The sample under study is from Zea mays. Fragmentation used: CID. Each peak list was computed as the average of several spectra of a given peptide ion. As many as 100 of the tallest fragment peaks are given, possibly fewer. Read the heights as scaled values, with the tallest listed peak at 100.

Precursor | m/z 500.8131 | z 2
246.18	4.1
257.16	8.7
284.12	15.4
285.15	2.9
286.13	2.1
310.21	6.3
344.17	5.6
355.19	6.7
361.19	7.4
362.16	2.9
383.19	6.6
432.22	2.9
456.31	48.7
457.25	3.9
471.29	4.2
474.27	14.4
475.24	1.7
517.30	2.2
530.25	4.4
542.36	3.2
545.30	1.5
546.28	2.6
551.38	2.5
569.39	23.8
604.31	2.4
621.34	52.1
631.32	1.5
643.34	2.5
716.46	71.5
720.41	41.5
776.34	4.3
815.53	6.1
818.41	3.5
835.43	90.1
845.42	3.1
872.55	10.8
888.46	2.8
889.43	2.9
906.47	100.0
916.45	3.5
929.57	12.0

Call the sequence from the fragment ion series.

The uncharged mass of the precursor at m/z 500.8131 (2+) is 999.612 Da.

y series, read from the C-terminus, beginning at water plus a proton (19.018):
y2 246.18: +227.16 = tentatively K + V, order unknown
y4 456.31: +210.13 = tentatively L/I + P, order unknown
y5 569.39: +113.08 = L/I
y6 716.46: +147.07 = F
y7 815.53: +99.07 = V
y8 872.55: +57.02 = G
y9 929.57: +57.02 = G
MH+ minus the last y ion: 71.05 = A

b fragments, read from the N-terminus, starting with one proton (1.007):
b ion 285.15: +284.14 = tentatively F + H, or Q + R, order unknown
b ion 432.22: +147.07 = F
b ion 545.30: +113.08 = L/I

Together the steps give AGGVFL[210.13][227.16], with each open stretch written as its mass. Leu and Ile weigh the same, so both are written L.

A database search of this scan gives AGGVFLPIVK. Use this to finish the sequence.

210.13 = PI (calculated 210.137)
227.16 = VK (calculated 227.163)
Calculated mass 999.612 Da; observed 999.612 Da.

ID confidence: 0.99
Annotation: 246.18 -> y2; 257.16 -> a4; 285.15 -> b4; 310.21 -> internal PIV; 432.22 -> b5; 456.31 -> y4; 471.29 -> internal FLPI; 517.30 -> a6; 545.30 -> b6; 569.39 -> y5; 716.46 -> y6; 815.53 -> y7; 872.55 -> y8; 929.57 -> y9